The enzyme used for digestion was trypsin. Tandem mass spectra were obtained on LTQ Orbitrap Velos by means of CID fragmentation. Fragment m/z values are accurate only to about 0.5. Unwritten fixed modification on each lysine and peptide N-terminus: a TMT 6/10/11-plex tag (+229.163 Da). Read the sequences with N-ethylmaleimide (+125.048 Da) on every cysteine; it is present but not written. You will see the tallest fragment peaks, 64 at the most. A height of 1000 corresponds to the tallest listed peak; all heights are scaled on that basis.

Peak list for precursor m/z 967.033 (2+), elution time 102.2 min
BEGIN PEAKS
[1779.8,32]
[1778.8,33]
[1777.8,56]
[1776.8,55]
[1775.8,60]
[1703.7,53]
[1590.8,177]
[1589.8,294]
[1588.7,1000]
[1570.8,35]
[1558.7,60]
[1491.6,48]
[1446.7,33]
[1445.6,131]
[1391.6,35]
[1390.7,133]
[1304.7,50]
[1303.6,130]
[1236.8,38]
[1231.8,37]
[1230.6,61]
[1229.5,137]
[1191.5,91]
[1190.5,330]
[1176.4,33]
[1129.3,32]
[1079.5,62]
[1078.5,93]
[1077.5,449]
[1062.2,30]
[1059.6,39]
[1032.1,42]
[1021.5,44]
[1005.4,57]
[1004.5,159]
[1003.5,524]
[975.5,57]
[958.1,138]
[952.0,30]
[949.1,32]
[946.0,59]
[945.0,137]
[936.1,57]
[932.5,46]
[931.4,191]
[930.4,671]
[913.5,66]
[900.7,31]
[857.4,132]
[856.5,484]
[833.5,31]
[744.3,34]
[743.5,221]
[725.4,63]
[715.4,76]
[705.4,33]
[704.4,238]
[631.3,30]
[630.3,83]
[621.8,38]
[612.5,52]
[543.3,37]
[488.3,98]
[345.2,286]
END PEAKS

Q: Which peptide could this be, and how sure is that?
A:
  DPTSLLFPESELSIR (confidence 0.99)

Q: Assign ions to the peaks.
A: 345.2 b1+, 488.3 y4+, 543.3 b3+, 612.5 b4-H2O+, 630.3 b4+, 631.3 b4+ isotope, 704.4 y6+, 705.4 y6+ isotope, 715.4 a5+, 725.4 b5-H2O+, 743.5 b5+, 744.3 b5+ isotope, 833.5 y7+, 856.5 b6+, 857.4 b6+ isotope, 913.5 y8-NH3+, 930.4 y8+, 931.4 y8+ isotope, 958.1 precursor-H2O++, 975.5 a7+, 1003.5 b7+, 1004.5 b7+ isotope, 1059.6 y9-H2O+, 1077.5 y9+, 1078.5 y9+ isotope, 1190.5 y10+, 1191.5 y10+ isotope, 1229.5 b9+, 1230.6 b9+ isotope, 1303.6 y11+, 1304.7 y11+ isotope, 1390.7 y12+, 1391.6 y12+ isotope, 1445.6 b11+, 1446.7 b11+ isotope, 1491.6 y13+, 1558.7 b12+, 1570.8 y14-H2O+, 1588.7 y14+, 1589.8 y14+ isotope

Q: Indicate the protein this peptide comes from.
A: Zinc transporter ZIP11 (Slc39a11, Q8BWY7), residues 128 to 142.